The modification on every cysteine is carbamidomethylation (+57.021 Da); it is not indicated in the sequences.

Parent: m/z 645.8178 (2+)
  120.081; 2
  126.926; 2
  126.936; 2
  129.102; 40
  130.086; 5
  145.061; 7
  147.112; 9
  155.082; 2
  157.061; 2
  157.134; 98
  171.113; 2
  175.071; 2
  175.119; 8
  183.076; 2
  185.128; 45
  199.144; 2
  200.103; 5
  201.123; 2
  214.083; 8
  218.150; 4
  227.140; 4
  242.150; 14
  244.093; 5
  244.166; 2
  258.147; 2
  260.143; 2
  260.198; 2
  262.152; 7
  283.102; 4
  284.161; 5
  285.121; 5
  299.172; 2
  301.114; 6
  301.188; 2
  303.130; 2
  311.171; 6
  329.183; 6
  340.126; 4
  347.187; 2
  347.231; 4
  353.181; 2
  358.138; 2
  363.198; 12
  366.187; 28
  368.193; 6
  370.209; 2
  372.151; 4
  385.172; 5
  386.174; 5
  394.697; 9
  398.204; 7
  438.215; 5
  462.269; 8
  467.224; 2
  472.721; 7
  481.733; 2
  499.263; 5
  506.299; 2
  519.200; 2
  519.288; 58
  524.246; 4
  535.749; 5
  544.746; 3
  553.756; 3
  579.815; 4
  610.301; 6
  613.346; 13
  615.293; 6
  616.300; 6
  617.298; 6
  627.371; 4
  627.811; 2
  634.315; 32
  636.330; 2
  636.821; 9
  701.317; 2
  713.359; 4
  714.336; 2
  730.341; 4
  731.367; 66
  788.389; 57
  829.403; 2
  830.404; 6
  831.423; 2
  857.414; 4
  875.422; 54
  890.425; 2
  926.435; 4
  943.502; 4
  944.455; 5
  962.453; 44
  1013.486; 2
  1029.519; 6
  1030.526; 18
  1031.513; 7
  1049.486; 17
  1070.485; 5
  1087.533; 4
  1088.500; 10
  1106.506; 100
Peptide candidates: {"AIGSSSGPN(deam)GVTSR": 0.99}
Modifications: deamidation on N9 | Formula: C51H87N17O22 | Monoisotopic mass: 1289.6212 Da | Precursor mass error: -0.1 ppm | Bonds covered: 13 of 13
Peak labels: y1 +R = 175.12, y2 +S = 262.15, y3 +T = 363.20, y4 +V = 462.27, y5 +G = 519.29, y6 +N(deam) = 634.32, y7 +P = 731.37, y7(2+) = 366.19, y8 +G = 788.39, y8(2+) = 394.70, y9 +S = 875.42, y9(2+) = 438.22, y10 +S = 962.45, y10(2+) = 481.73, y11 +S = 1049.49, y12 +G = 1106.51, y12(2+) = 553.76, y13(2+) +I = 610.30, b2 +AI = 185.13, b3 +G = 242.15, b4 +S = 329.18, y6-18 = 616.30, y7-18 = 713.36, y7-17 = 714.34, y9-18 = 857.41, y10-18(2+) = 472.72, y12-18 = 1088.50, y12-18(2+) = 544.75, b4-18 = 311.17, b5-18 = 398.20, a2 = 157.13, a4 = 301.19, GS internal = 145.06, GP internal = 155.08, SS-18 internal = 157.06, IG internal = 171.11, SS internal = 175.07, VT internal = 201.12, IGS internal = 258.15

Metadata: The sample was digested using trypsin. The spectra were recorded with HCD fragmentation.